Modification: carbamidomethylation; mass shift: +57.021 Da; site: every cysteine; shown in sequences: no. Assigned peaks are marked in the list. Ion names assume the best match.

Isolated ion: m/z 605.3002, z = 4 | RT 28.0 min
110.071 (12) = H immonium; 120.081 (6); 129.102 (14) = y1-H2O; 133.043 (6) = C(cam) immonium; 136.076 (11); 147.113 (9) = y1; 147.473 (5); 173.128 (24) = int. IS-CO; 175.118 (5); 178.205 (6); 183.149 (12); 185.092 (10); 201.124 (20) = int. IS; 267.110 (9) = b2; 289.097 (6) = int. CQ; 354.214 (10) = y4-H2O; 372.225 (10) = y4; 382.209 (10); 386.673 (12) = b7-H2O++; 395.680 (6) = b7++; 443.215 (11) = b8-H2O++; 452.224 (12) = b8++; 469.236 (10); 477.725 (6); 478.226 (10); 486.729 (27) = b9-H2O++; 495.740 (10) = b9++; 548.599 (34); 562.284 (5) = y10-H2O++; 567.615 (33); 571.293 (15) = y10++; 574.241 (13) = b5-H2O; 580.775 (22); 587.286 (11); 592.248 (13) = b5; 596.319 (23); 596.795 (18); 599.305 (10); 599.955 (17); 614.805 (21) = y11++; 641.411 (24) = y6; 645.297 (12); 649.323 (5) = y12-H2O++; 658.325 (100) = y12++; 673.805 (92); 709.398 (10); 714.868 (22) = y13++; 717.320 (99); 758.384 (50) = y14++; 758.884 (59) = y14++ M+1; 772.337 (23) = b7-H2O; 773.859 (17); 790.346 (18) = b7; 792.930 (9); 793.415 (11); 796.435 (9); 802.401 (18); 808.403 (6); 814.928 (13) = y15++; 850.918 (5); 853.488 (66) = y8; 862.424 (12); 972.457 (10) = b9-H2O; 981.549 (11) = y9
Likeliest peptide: EHHSTPTISLSSCQPDLRPAGK, probability 0.99
Elemental formula: C101H164N32O35S | Backbone bonds with an ion: 13 of 21 | Observed mass: 2417.172 Da

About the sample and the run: The sample: run type: standard; material: synthetic tryptic peptide pool. Fragmentation: HCD; instrument: Orbitrap Fusion ETD. Material: synthetic peptides.